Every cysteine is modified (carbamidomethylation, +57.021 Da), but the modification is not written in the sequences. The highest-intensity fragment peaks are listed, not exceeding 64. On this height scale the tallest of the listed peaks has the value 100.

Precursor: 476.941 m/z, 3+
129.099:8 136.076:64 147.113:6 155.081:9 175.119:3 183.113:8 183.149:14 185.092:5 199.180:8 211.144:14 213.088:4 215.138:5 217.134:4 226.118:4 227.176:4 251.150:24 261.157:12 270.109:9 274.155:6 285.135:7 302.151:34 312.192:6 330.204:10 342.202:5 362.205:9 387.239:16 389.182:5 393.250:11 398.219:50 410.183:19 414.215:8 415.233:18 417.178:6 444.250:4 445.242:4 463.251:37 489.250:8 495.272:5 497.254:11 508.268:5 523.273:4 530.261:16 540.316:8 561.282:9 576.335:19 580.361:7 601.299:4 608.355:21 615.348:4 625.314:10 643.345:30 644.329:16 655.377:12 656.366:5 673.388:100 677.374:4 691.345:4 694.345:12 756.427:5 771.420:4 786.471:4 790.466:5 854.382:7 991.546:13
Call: ILDPGFLPLTTNK, probability 99%
Formula: C67H109N15O19 | Bond coverage: 9 of 12 | Protein match: Uncharacterized protein (g.6044, A0A1B6GKF2) | Residues the ladder does not order: P4-F6
Fragment ions:
m/z 147.113: y1
m/z 261.157: y2
m/z 362.205: y3
m/z 463.251: y4
m/z 576.335: y5
m/z 673.388: y6
m/z 786.471: y7
m/z 227.176: b2
m/z 342.202: b3
m/z 643.345: b6
m/z 756.427: b7
m/z 445.242: y4-H2O
m/z 655.377: y6-H2O
m/z 656.366: y6-NH3
m/z 199.180: a2
m/z 615.348: a6
m/z 270.109: internal DPG
m/z 302.151: internal PGF
m/z 312.192: internal PLT
m/z 415.233: internal PGFL
m/z 417.178: internal DPGF

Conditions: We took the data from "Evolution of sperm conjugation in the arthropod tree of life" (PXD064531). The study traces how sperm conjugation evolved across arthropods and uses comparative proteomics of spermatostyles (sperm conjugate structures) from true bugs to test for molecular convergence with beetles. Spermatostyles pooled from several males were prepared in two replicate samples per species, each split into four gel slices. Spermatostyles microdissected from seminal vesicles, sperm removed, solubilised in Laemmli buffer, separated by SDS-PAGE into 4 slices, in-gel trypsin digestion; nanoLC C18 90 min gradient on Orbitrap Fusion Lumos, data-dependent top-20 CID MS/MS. Sample details: organism: Cuerna striata; material: spermatostyles (pooled from several males); extract: SDS-PAGE gel slice, in-gel tryptic digest; fraction: gel slice 4. Cleavage enzyme: trypsin. Instrument = Orbitrap Fusion Lumos.